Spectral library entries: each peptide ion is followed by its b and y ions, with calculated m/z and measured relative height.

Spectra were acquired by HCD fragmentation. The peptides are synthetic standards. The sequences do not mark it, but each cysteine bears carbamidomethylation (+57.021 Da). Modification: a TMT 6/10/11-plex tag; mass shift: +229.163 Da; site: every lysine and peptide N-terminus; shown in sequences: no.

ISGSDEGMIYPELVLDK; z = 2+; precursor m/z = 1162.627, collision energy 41
343.254/40 <b1>
376.276/100 <y1>
430.286/21 <b2>
487.308/12 <b3>
491.303/21 <y2>
574.340/10 <b4>
604.387/24 <y3>
689.367/50 <b5>
703.455/13 <y4>
816.539/9 <y5>
818.409/23 <b6>
875.431/51 <b7>
1006.471/56 <b8>
1042.635/15 <y7>
1119.555/21 <b9>
1205.698/3 <y8>
1282.619/8 <b10>

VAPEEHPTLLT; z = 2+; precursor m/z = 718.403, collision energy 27
329.239/3 <b1>
400.276/6 <b2>
446.740/16 <b6++>
495.266/5 <b7++>
544.334/23 <y5>
545.790/32 <b8++>
602.332/70 <b9++>
626.371/8 <b4>
658.874/100 <b10++>
681.393/2 <y6>
755.414/19 <b5>
810.436/2 <y7>
892.473/57 <b6>
1036.531/2 <y9>
1107.568/2 <y10>

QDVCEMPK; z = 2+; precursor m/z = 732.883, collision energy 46
358.229/27 <b1>
376.276/22 <y1>
473.256/100 <b2>
473.328/62 <y2>
572.324/22 <b3>
604.369/8 <y3>
732.355/26 <b4>
861.397/27 <b5>
893.442/3 <y5>
992.438/4 <b6>
1107.538/1 <y7>

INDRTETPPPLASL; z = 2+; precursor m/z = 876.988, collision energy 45
132.102/20 <y1>
219.134/26 <y2>
343.254/39 <b1>
457.297/26 <b2>
530.285/35 <b7++>
572.324/86 <b3>
578.812/41 <b8++>
591.330/6 <y11++>
597.361/38 <y6>
627.338/100 <b9++>
675.864/15 <b10++>
694.413/12 <y7>
728.425/11 <b4>
732.406/3 <b11++>
829.473/6 <b5>
958.516/29 <b6>
1025.551/6 <y10>
1059.563/12 <b7>

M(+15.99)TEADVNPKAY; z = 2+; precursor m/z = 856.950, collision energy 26
377.206/24 <b1>
478.253/5 <b2>
607.296/22 <b3>
678.333/9 <b4>
707.429/100 <y4>
730.895/66 <b9++>
766.413/70 <b10++>
793.360/55 <b5>
821.472/39 <y5>
892.428/17 <b6>
920.540/82 <y6>
1006.471/43 <b7>
1035.567/17 <y7>
1106.604/32 <y8>
1235.647/27 <y9>
1336.695/40 <y10>

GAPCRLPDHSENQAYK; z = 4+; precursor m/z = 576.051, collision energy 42
287.192/2 <b1>
358.229/12 <b2>
376.276/42 <y1>
386.210/10 <b5++>
411.884/11 <b9+++>
440.894/6 <b10+++>
442.752/4 <b6++>
483.908/4 <b11+++>
491.279/2 <b7++>
521.923/10 <b12+++>
539.339/46 <y2>
548.792/100 <b8++>
564.609/1 <b13+++>
610.376/22 <y3>
615.312/1 <b4>
617.322/16 <b9++>
660.838/3 <b10++>
725.359/4 <b11++>
738.435/2 <y4>
782.380/6 <b12++>
1096.577/3 <b8>

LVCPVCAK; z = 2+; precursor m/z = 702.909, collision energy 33
343.254/75 <b1>
376.276/28 <y1>
402.236/2 <y5++>
442.323/59 <b2>
447.313/20 <y2>
482.251/2 <y6++>
602.353/56 <b3>
607.344/38 <y3>
706.412/8 <y4>
798.474/13 <b5>
803.465/100 <y5>
958.505/11 <b6>
963.495/76 <y6>
1029.542/8 <b7>
1062.564/50 <y7>

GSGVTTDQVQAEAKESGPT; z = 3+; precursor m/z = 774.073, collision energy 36
120.066/4 <y1>
217.118/82 <y2>
274.140/20 <y3>
287.192/4 <b1>
361.172/6 <y4>
374.224/7 <b2>
431.245/20 <b3>
530.314/100 <b4>
623.827/4 <y10++>
631.361/71 <b5>
732.409/27 <b6>
847.436/100 <b7>
916.002/16 <b14++>
918.509/29 <y7>
975.494/82 <b8>
980.523/21 <b15++>
1024.039/9 <b16++>
1047.552/34 <y8>
1052.550/12 <b17++>
1074.563/28 <b9>
1118.589/34 <y9>
1202.621/8 <b10>
1246.648/18 <y10>

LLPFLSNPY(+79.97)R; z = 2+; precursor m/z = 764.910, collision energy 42
175.119/22 <y1>
343.254/100 <b1>
418.149/1 <y2>
456.338/48 <b2>
515.201/18 <y3>
553.391/2 <b3>
629.244/5 <y4>
700.460/13 <b4>
716.276/8 <y5>
813.544/5 <b5>
829.360/7 <y6>
900.576/3 <b6>
976.429/5 <y7>
1014.619/3 <b7>
1073.482/26 <y8>
1186.566/6 <y9>
1354.701/3 <b9>